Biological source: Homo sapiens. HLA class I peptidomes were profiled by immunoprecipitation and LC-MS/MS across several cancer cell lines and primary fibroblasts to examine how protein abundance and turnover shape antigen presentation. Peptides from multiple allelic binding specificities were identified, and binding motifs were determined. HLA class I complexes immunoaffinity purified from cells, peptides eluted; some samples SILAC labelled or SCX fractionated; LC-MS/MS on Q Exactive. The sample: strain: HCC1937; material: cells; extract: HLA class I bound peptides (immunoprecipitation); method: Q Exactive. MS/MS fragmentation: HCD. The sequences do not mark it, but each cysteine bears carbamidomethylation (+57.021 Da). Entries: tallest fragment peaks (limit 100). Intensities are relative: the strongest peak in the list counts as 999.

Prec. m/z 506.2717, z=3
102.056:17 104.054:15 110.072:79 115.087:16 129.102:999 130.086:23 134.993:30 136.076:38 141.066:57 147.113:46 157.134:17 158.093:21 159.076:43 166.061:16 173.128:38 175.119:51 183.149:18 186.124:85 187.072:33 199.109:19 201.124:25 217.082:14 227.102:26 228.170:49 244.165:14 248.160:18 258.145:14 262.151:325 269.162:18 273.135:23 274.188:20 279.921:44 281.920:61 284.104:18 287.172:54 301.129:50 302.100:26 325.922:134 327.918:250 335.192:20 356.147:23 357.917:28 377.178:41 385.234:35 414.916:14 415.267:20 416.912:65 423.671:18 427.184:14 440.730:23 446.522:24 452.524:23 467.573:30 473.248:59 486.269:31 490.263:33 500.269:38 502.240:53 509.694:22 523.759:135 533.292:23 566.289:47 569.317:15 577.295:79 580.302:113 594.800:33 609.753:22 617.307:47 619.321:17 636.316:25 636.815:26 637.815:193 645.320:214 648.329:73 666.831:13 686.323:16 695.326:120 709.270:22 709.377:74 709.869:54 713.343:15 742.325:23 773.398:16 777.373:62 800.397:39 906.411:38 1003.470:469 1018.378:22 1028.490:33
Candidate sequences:
1) VKTGKPEEASLDSR, firm
Error: +2.6 ppm
Intensity explained: 34%
Protein match: Replication termination factor 2 (RTF2, Q9BY42)
Taxon: Homo sapiens
Peak identities: 102.06 -> imm. E, 158.09 -> y1-NH3, 175.12 -> y1, 228.17 -> b2, 262.15 -> y2, 269.16 -> internal-KTG-H2O, 287.17 -> internal-KTG, 356.15 -> internal-PEE, 377.18 -> y3, 415.27 -> internal-KTGK, 427.18 -> internal-PEEA, 473.25 -> y13(3+), 490.26 -> y4, 500.27 -> parent-H2O(3+), 502.24 -> y9(2+), 566.29 -> y10(2+), 577.30 -> y5, 594.80 -> y11(2+), 619.32 -> b12-H2O(2+), 636.32 -> y12-H2O(2+), 636.82 -> y12-NH3(2+), 645.32 -> y12(2+), 648.33 -> y6, 777.37 -> y7, 906.41 -> y8, 1003.47 -> y9